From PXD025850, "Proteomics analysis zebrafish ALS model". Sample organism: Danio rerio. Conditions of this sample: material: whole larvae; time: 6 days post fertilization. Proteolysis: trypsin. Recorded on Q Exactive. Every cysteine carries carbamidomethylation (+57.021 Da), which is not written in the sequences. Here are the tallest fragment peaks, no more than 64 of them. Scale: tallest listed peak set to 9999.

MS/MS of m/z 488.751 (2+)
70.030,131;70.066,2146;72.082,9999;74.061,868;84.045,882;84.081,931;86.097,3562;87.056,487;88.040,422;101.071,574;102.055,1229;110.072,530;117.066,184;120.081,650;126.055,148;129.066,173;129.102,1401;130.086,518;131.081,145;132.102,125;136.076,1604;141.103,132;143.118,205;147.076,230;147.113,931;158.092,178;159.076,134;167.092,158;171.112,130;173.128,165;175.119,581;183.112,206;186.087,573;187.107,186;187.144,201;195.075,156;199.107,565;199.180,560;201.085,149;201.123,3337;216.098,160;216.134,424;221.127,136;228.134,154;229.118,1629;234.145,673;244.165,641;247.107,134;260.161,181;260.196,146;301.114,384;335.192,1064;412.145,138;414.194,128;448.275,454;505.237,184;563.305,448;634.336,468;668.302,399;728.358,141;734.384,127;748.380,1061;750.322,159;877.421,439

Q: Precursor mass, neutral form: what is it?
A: 975.487 Da, the result of (m/z minus 1.00728) times 2.

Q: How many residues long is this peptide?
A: Peptide length = 9 residues.

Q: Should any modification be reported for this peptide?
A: Modifications to report: none.

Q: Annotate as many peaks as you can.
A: 147.113 y1, 234.145 y2, 335.192 y3, 448.275 y4, 563.305 y5, 634.336 y6, 748.380 y7, 877.421 y8, 229.118 b2, 414.194 b4, 129.102 y1-H2O, 130.086 y1-NH3, 216.134 y2-H2O, 201.123 a2, 158.092 int(NA-CO), 186.087 int(NA), 301.114 int(NAD), 72.082 imm(V), 74.061 imm(T), 84.045 imm(E-H2O), 84.081 imm(K-NH3), 86.097 imm(L/I), 87.056 imm(N), 88.040 imm(D), 102.055 imm(E)

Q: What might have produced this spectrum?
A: VENADITSK [99%]

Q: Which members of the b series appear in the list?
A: b2 and b4.

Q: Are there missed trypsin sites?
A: No, none.